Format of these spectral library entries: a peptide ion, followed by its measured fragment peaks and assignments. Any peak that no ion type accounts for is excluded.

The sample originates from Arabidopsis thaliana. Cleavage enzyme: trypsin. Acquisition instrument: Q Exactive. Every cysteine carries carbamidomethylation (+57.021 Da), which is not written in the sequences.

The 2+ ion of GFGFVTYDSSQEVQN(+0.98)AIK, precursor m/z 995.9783
120.082	87	imm(F)
129.103	42	y1-H2O
130.087	16	y1-NH3
136.077	36	imm(Y)
147.114	31	y1
173.130	9	int. VT-CO
177.103	45	a2
185.130	10	int. AI
201.125	23	int. VT
205.099	54	b2
216.100	8	int. SQ
228.136	9	int. VQ
260.198	16	y2
262.120	78	b3
304.168	8	int. GFV
331.237	24	y3
381.193	59	a4
409.187	37	b4
446.264	61	y4
557.298	34	y5-NH3
574.328	32	y5
610.285	6	y11^2
673.397	30	y6
802.436	25	y7
913.462	8	y8-NH3
1017.514	19	y9
1104.566	50	y10
1219.579	65	y11
1382.649	57	y12
1465.699	7	y13-H2O
1466.687	9	y13-NH3
1483.695	100	y13
1582.750	31	y14
Confidence in the match: confident

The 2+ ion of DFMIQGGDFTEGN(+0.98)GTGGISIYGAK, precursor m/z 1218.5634
120.082	10	imm(F)
129.103	8	y1-H2O
130.087	5	y1-NH3
136.077	3	imm(Y)
147.114	11	y1
217.138	10	int. MI-CO
218.152	5	y2
235.109	31	a2
242.151	9	int. IQ
245.133	6	int. MI
263.104	100	b2
275.173	29	y3
279.118	3	int. FM
358.137	10	int. QGGD
373.193	5	int. MIQ
394.145	79	b3
438.237	48	y4
479.236	4	a4
507.231	16	b4
551.323	13	y5
635.289	3	b5
638.355	41	y6
692.312	3	b6
751.441	5	y7
808.464	8	y8
865.490	17	y9
956.443	3	y20-H2O^2
956.951	4	y20-H2O^2+i
966.536	10	y10
1023.554	55	y11
1121.562	3	y12-NH3
1138.580	20	y12
1177.586	5	y13-H2O
1195.604	41	y13
1306.636	5	y14-H2O
1324.648	17	y14
1425.694	19	y15
1572.760	12	y16
1687.781	4	y17
1744.816	7	y18
1783.814	4	y19-H2O
1801.848	22	y19
1911.879	3	y20-H2O
1912.879	11	y20-NH3
Confidence in the match: confident

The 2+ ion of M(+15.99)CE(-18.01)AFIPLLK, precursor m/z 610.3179
120.082	21	imm(F)
129.103	25	y1-H2O
130.087	18	y1-NH3
147.114	32	y1
183.151	12	int. IP-CO
211.145	19	int. IP
219.113	2	int. AF
242.188	8	y2-H2O
260.199	30	y2
290.064	2	b2-H2O
324.231	8	int. IPL
373.281	2	y3
470.337	28	y4
490.143	6	b4
637.215	40	b5
722.302	17	a6
730.490	3	y6
750.300	100	b6
801.527	4	y7
932.444	15	a8
960.438	36	b8
1045.531	8	a9
1073.518	10	b9
Confidence in the match: fairly confident